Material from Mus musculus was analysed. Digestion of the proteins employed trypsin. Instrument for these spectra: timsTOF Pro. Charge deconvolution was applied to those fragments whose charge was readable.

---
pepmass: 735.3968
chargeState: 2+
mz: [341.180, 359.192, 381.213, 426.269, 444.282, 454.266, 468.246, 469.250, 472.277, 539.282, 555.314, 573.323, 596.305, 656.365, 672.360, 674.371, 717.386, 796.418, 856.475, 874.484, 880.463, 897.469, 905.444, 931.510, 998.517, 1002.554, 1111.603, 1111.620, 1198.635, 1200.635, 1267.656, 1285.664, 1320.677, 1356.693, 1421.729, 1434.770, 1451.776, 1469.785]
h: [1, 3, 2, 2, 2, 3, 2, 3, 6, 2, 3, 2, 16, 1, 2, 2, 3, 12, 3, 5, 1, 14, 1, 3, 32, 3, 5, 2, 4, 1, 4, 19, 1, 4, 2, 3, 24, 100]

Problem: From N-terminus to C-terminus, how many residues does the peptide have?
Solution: Residues: 14.

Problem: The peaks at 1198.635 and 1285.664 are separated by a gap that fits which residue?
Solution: A gap of 87.029 fits serine (S), residue mass 87.032.

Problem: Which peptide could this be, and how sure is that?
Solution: LASSLTTK(lac)GASSFK [90%]

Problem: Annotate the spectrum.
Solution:
341.18  b4-H2O
359.19  b4
381.21  y3
444.28  a5
454.27  b5-H2O
468.25  y4
472.28  b5
539.28  y5
555.31  b6-H2O
573.32  b6
596.31  y6
656.37  b7-H2O
674.37  b7
796.42  y7
856.48  b8-H2O
874.48  b8
897.47  y8
931.51  b9
998.52  y9
1002.55  b10
1111.60  y10
1198.64  y11
1267.66  y12-H2O
1285.66  y12
1356.69  y13
1469.79  precursor